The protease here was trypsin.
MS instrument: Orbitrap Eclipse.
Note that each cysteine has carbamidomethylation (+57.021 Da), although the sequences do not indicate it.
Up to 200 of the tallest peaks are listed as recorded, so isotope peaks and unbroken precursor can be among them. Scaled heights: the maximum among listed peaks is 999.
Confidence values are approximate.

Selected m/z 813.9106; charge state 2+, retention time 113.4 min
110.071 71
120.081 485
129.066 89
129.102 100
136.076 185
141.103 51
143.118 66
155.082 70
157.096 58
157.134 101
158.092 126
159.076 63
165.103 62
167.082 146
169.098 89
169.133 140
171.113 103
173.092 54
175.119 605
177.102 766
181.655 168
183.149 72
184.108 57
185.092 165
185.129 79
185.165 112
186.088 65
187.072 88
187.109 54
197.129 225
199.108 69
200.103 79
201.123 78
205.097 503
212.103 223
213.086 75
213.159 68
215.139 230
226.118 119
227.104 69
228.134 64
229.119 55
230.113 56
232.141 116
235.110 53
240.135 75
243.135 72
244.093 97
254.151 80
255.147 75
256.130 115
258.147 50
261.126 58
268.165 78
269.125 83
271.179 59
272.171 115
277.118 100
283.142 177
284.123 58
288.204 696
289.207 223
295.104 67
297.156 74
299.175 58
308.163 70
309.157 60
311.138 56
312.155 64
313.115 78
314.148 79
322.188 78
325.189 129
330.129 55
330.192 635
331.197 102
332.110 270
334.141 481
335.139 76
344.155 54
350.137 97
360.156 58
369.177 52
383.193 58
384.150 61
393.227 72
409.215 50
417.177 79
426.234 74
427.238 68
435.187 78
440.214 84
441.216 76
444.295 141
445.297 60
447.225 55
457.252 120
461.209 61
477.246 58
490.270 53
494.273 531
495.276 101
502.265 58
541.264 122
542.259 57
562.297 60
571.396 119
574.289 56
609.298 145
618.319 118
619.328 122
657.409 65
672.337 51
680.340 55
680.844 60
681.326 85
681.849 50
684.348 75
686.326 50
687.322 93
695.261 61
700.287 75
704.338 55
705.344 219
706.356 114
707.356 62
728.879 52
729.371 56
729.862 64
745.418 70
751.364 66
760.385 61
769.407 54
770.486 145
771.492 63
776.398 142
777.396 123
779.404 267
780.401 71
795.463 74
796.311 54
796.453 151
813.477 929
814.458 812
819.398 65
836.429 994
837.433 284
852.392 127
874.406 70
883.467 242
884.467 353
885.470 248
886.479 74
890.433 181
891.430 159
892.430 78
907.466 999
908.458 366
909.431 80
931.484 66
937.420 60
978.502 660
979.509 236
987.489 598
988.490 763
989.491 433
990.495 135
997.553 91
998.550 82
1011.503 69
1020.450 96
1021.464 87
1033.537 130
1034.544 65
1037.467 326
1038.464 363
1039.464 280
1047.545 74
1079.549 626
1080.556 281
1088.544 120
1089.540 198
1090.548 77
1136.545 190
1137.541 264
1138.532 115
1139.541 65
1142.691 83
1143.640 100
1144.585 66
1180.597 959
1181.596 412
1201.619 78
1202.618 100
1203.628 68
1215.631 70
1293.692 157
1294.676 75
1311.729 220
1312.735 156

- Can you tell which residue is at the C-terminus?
  Arginine, written R.

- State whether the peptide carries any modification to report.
  Negative.

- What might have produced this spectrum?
  GFEITTAAGGLDTAFR, very high

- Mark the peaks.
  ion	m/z
F immonium	120.081
AG internal	129.066
GL-CO internal	143.118
TA-H2O internal	155.082
y(1)-NH3	158.092
GL internal	171.113
TA internal	173.092
y(1)	175.119
a(2)	177.102
AGG internal	186.088
IT-H2O internal	197.129
AAG internal	200.103
LD-CO internal	201.123
b(2)	205.097
IT internal	215.139
GGL internal	228.134
LD internal	229.119
EI internal	243.135
FE internal	277.118
y(2)	322.188
b(3)	334.141
y(3)	393.227
DTAF internal	435.187
b(4)	447.225
y(4)-NH3	477.246
y(4)	494.273
y(4) 13C	495.276
y(5)	609.298
y(15)-H2O 2+	776.398
y(7)	779.404
y(7) 13C	780.401
y(8)-NH3	819.398
y(8)	836.429
y(8) 13C	837.433
y(9)-NH3	890.433
y(9)-NH3 13C	891.430
y(9)-NH3 13C2	892.430
y(9)	907.466
y(10)	978.502
y(10) 13C	979.509
y(11)	1079.549
y(11) 13C	1080.556
y(12)	1180.597
y(12) 13C	1181.596
y(13)	1293.692
Probable second peptide in the scan: TPVQDYFGEVVLTPNASGGTDLR, 3+, precursor 812.74. Ions: b(2) 199.108, y(2) 288.204, b(4) 426.234, b(5) 541.264, y(6) 618.319, y(10) 987.489, y(12) 1201.619